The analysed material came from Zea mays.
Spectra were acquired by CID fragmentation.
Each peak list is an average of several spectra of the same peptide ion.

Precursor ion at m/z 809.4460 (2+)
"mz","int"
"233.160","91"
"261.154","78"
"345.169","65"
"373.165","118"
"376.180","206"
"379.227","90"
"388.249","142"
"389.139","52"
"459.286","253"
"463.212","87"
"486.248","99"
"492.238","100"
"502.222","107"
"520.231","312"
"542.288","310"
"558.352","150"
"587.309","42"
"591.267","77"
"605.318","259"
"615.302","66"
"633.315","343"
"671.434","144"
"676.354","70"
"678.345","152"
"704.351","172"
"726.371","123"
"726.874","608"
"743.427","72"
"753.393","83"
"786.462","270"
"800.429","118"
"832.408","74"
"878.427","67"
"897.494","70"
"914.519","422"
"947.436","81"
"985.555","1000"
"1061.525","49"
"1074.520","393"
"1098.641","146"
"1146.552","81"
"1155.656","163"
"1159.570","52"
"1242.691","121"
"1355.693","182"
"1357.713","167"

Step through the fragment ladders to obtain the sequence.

Charge 2+ and m/z 809.4460 put the neutral mass of the precursor at 1616.877 Da.

y series, C-terminal end first, starting from the mass of water plus a proton (19.018):
y 388.249: +369.231 = a gap (residues unknown)
y 459.286: +71.037 = A
y 558.352: +99.066 = V
y 671.434: +113.082 = L/I
y 786.462: +115.028 = D
y 914.519: +128.057 = Q
y 985.555: +71.036 = A
y 1098.641: +113.086 = L/I
y 1155.656: +57.015 = G
y 1242.691: +87.035 = S
y 1357.713: +115.022 = D
Remaining mass between the last y ion and MH+: 260.17 = a gap that could be F + L/I

b-ion ladder, read starting at the N-terminus, from a single proton (1.007):
b2 261.154: +260.147 = a gap that could be F + L/I
b3 376.180: +115.026 = D
b4 463.212: +87.032 = S
b5 520.231: +57.019 = G
b6 633.315: +113.084 = L/I
b7 704.351: +71.036 = A
b8 832.408: +128.057 = Q
b9 947.436: +115.028 = D
b11 1159.570: +212.134 = a gap that could be L/I + V

Sequence with mass gaps: [260.147]DSGLAQDLVA[369.231]. L = Leu or Ile.

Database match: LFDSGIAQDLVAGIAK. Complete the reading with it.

260.147 = LF (calculated 260.152)
369.231 = GIAK (calculated 369.238)
Total: 1616.877 Da calculated, 1616.877 Da from the precursor.

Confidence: very strong, 99%
Annotated peaks:
- a2, 233.160
- b2, 261.154
- internal DSGI, 373.165
- b3, 376.180
- y4, 388.249
- y5, 459.286
- b4, 463.212
- a5, 492.238
- b5-H2O, 502.222
- b5, 520.231
- y6, 558.352
- a6, 605.318
- b6-H2O, 615.302
- b6, 633.315
- y7, 671.434
- a7, 676.354
- b7, 704.351
- y8, 786.462
- precursor-H2O^2, 800.429
- b8, 832.408
- y9-NH3, 897.494
- y9, 914.519
- b9, 947.436
- y10, 985.555
- y11, 1098.641
- y12, 1155.656
- b11, 1159.570
- y13, 1242.691
- y14, 1357.713